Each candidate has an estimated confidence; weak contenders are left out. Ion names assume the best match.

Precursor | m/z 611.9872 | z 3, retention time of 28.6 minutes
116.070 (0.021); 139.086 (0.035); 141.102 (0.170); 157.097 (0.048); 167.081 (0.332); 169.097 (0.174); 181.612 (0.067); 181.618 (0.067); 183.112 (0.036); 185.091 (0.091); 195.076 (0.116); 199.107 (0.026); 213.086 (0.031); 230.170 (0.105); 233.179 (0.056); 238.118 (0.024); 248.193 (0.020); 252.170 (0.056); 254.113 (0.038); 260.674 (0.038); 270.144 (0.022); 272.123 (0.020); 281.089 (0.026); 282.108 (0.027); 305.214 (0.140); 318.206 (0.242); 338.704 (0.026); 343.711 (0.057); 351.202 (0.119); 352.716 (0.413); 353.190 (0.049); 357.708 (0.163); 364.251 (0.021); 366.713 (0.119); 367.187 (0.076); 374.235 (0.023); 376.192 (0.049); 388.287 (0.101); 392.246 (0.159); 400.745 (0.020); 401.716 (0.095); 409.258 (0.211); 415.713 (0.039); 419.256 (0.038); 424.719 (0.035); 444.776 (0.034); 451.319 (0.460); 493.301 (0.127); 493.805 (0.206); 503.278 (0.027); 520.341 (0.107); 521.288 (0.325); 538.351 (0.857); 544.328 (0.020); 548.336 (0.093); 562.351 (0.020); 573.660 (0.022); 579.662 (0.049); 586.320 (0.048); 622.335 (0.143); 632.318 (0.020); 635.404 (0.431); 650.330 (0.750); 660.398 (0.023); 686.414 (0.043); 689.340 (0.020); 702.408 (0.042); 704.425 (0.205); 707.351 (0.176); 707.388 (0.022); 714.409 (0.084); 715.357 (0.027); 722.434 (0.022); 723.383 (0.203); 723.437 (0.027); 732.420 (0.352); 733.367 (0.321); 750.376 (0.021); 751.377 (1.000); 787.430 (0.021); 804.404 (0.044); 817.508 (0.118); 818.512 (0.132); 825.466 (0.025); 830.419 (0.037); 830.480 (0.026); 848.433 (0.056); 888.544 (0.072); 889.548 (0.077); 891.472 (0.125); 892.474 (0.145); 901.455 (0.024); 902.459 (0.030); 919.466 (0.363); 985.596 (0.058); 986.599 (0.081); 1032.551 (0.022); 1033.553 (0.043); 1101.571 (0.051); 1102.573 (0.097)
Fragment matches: 751.377 b4; 538.351 y2; 650.330 b3; 451.319 y1; 635.404 y3; 352.716 y4-H3PO4^2+; 919.466 b6; 167.081 PS-H2O internal; 521.288 b2; 733.367 b4-H2O; 318.206 y3^2+; 409.258 y5-H3PO4^2+; 704.425 y4-H3PO4; 723.383 a4; 169.097 PA internal; 141.102 PA-CO internal; 392.246 b1; 622.335 a3; 305.214 tag ion; 891.472 a6; 817.508 y5-H3PO4; 520.341 y2-H2O; 185.091 PS internal; 889.548 y6-H3PO4 iso1; 888.544 y6-H3PO4; 985.596 y7-H3PO4; 848.433 b5; 1101.571 b8-H3PO4; 157.097 PS-CO internal; 260.674 y2-H2O^2+; 830.419 b5-H2O; 444.776 y6-H3PO4^2+; 503.278 b2-H2O; 281.089 IS[Phospho] internal; 199.107 TP internal; 901.455 b6-H2O; 270.144 TPA internal; 1032.551 b7; 364.251 a1; 632.318 b3-H2O
Likeliest peptide: [TMTpro]-SEETPAIS[Phospho]PSK[TMTpro] (99%)
PTMs: a TMTpro tag on the N-terminus, phosphorylation on S8 and a TMTpro tag on K11 | Molecular formula: C64[13C]14H131N14[15N]4O29P | Explained intensity: 68% | Bonds covered: 10 of 10 | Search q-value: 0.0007 | From protein: Isoform 2 of Deoxyuridine 5'-triphosphate nucleotidohydrolase, mitochondrial (DUT, P33316-2) | Residues: 4-14 | Peptide ends: one end was not made by the enzyme | Order not shown by the fragments: none

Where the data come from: Source species: Homo sapiens. Recorded for this sample: strain: RPE1; material: cells; tmt mix: wild type and Cdh1 mutant, barasertib and untreated. enzyme=trypsin. Instrument = Orbitrap Eclipse; fragmentation = HCD.